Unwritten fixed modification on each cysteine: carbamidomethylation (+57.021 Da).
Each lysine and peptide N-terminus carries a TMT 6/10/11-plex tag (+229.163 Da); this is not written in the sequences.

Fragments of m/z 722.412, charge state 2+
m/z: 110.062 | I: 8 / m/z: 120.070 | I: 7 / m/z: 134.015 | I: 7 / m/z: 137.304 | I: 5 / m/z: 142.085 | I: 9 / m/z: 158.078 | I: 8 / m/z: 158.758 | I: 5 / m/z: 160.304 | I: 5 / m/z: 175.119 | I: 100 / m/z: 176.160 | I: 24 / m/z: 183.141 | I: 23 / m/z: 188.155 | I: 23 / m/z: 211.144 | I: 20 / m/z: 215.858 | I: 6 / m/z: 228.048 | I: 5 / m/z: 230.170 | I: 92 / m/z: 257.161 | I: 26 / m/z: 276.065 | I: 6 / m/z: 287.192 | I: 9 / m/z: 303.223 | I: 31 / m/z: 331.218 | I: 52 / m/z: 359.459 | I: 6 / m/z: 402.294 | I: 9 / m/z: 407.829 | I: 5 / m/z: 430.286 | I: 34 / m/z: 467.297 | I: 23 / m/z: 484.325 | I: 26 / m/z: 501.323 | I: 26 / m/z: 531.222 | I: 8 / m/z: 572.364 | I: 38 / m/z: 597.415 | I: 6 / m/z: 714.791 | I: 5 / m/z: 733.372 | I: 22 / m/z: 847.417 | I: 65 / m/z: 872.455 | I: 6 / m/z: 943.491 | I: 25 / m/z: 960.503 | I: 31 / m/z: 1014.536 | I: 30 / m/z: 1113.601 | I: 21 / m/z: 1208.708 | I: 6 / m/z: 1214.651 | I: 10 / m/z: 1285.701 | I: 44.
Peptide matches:
1. TVAACN[+0.9840]LPIVR | 99%
Modified residues: deamidation on N6
Calculated monoisotopic mass: 1442.8118 Da
Matched intensity: 73%
Bonds covered: 7 of 10
Measured neutral mass: 1442.809 Da
Stretches of unproven order: C5-N6, P8-V10
Ion assignments: 175.119: y1; 230.170: intact tag; 847.417: b6; 331.218: b1; 572.364: b4; 430.286: b2; 303.223: a1; 960.503: b7; 1014.536: y9; 501.323: b3; 484.325: y4; 257.161: y2-NH3; 943.491: y8; 467.297: y4-NH3; 1113.601: y10; 211.144: internal-LP; 402.294: a2; 872.455: y7; 597.415: y5; 276.065: internal-CN[+0.9840]

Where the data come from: Source organism: Homo sapiens. Conditions of this sample: material: secretome (cell culture supernatant). Peptides were generated by digestion with trypsin. The data come from Q Exactive.